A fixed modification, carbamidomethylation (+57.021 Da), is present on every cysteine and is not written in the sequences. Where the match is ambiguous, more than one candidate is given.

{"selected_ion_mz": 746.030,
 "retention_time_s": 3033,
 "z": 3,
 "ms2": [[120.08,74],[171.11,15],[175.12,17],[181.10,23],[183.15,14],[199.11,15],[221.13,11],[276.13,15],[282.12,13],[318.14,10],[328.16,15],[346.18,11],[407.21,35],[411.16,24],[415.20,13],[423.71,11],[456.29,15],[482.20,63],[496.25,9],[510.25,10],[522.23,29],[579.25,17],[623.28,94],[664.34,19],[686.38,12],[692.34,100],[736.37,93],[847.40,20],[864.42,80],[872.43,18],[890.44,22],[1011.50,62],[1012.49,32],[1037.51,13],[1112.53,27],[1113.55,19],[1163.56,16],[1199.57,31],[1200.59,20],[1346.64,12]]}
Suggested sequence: GSHEAPIPTFSTFQITDMTR - 99%
Modified residues: none | Bond coverage: 15 of 19 | Stretches of unproven order: G1-H3, P8-T9, M18-T19
Fragment matches: 120.08 -> Imm-F, 171.11 -> int(PT-CO), 175.12 -> y1, 181.10 -> int(PT-H2O), 199.11 -> int(PT), 276.13 -> int(FQ), 282.12 -> b3, 328.16 -> int(PTF-H2O), 346.18 -> int(PTF), 407.21 -> y3, 411.16 -> b4, 423.71 -> y7-H2O²⁺, 482.20 -> b5, 510.25 -> b10-H2O²⁺, 522.23 -> y4, 579.25 -> b6, 623.28 -> y5, 664.34 -> a7, 692.34 -> b7, 736.37 -> y6, 847.40 -> y7-NH3, 864.42 -> y7, 872.43 -> b9-H2O, 890.44 -> b9, 1011.50 -> y8, 1037.51 -> b10, 1112.53 -> y9, 1199.57 -> y10, 1346.64 -> y11

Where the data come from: This one is from Homo sapiens. Precursors were fragmented using HCD.